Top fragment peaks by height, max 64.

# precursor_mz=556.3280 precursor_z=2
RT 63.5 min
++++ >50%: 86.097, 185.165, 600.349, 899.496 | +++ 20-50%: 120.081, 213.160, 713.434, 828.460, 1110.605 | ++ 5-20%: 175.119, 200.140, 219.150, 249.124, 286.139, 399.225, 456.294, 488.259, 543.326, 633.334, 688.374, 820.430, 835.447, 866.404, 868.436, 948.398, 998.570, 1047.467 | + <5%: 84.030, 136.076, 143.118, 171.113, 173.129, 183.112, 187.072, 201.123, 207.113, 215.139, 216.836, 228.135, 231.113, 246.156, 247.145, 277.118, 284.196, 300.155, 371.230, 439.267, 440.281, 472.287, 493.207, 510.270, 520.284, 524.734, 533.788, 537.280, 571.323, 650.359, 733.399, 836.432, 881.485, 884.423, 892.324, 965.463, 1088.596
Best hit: IVADLGSPLAR
Certainty: 99%
Molecular formula: C49H86N14O15 | Calculated mass: 1110.6397 Da | Precursor error: +1.6 ppm | Intensity explained: 68% | Protein match: Major facilitator superfamily domain-containing protein 10 (MFSD10, Q14728) | Residues: 163-173 | Species: Homo sapiens | Residues the ladder does not order: P8-L9
Fragment ions:
imm. L/I: 86.097
internal-VA-28: 143.118
internal-VA: 171.113
y1: 175.119
a2: 185.165
internal-AD: 187.072
b2: 213.160
y2: 246.156
b3: 284.196
internal-VAD: 286.139
internal-ADL: 300.155
a4: 371.230
b4: 399.225
y4-17: 439.267
y4: 456.294
y5: 543.326
y6: 600.349
y7: 713.434
y8: 828.460
y9-18: 881.485
y9: 899.496
y10: 998.570

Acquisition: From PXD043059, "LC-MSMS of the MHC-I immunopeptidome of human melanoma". The specimen is from Homo sapiens. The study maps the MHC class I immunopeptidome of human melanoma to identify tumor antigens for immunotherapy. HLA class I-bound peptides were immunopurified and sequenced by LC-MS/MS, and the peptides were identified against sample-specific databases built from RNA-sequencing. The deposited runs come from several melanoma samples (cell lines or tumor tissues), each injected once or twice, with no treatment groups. Sample conditions: extract: MHC class I immunoprecipitated peptides. Data were acquired on peptides that had not been treated with a protease. For these measurements the instrument was orbitrap.